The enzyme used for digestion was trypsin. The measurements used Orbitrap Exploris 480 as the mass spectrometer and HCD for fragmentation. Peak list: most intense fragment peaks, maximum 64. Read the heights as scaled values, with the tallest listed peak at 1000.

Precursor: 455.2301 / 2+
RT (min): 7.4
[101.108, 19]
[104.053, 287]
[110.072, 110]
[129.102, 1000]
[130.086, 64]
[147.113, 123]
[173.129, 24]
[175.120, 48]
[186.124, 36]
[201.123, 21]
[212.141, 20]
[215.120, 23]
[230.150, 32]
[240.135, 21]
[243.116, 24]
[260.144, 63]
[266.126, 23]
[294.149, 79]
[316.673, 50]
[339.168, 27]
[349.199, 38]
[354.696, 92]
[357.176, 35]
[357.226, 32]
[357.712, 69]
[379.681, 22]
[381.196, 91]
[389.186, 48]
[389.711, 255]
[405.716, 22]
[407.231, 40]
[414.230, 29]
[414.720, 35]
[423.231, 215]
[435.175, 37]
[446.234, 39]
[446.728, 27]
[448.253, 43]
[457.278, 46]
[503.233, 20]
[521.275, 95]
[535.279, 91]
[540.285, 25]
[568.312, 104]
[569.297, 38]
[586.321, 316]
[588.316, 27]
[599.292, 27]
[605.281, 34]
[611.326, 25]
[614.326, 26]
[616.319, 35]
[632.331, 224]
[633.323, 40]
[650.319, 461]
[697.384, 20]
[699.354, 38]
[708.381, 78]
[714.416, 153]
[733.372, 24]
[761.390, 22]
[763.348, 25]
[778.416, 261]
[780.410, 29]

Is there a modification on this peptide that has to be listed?
Yes, namely oxidation on M6.

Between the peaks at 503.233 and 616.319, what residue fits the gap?
Observed 113.086, residue mass 113.084, matched to leucine or isoleucine (L/I).

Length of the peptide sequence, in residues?
It has 7 residues.

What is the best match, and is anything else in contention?
MKENLM(+15.99)K
Probability correct: 99%
Lower-ranked matches: none

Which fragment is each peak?
101.11 is K immonium | 104.05 is M immonium | 129.10 is y1-H2O | 130.09 is y1-NH3 | 147.11 is y1 | 230.15 is y2-CH4SO | 243.12 is b2-NH3 | 260.14 is b2 | 294.15 is y2 | 339.17 is int. ENL-H2O | 357.18 is int. ENL | 357.71 is y6-CH4SO++ | 381.20 is y6-NH3++ | 389.19 is b3 | 389.71 is y6++ | 407.23 is y3 | 423.23 is p-CH4SO++ | 457.28 is y4-CH4SO | 503.23 is b4 | 521.28 is y4 | 586.32 is y5-CH4SO | 588.32 is a5 | 599.29 is b5-NH3 | 616.32 is b5 | 650.32 is y5 | 699.35 is b6-CH4SO | 714.42 is y6-CH4SO | 761.39 is y6-NH3 | 763.35 is b6 | 778.42 is y6

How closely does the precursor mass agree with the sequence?
The m/z calculates to 455.2303, so the error is -0.3 ppm.